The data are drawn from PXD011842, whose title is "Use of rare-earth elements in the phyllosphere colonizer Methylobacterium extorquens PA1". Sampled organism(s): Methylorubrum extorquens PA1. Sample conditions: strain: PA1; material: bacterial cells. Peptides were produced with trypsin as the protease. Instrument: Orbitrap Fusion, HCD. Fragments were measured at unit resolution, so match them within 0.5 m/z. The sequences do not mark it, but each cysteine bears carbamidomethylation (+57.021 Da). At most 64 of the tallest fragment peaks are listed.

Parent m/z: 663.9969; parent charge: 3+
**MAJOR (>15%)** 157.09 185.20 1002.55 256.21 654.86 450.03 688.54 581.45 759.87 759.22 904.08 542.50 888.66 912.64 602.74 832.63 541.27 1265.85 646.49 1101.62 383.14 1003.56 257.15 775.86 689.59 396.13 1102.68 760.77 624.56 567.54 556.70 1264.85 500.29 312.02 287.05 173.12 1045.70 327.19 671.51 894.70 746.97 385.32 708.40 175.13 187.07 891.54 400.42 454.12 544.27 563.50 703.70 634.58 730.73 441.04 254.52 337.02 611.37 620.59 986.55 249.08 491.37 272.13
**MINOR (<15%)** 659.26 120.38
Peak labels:
120.38 imm F
157.09 a2 or y1-H2O
175.13 y1
185.20 b2
256.21 b3
312.02 y2
327.19 b4
383.14 y3
454.12 y4 or y12-H2O+++
541.27 y5
602.74 y17+++
688.54 y6
708.40 b8-H2O
746.97 y13++
759.22 y7
775.86 y14++
832.63 y15++
888.66 y8
894.70 y17-H2O++
1002.55 y9
1003.56 y9 iso1
1101.62 y10
1264.85 y11
Top hit: ALAANGDIYVNEAFSAAHR, 99%
Modifications: none
Molecular formula: C87H132N26O28
Theoretical neutral mass: 1988.9704 Da
Error: -0.8 ppm
Explained intensity: 46%
Bonds covered: 15 of 18
Organism: Methylorubrum extorquens
Neutral mass: 1988.969 Da
Residues whose order the peaks leave open: A1-L2, D7-I8, S15-A16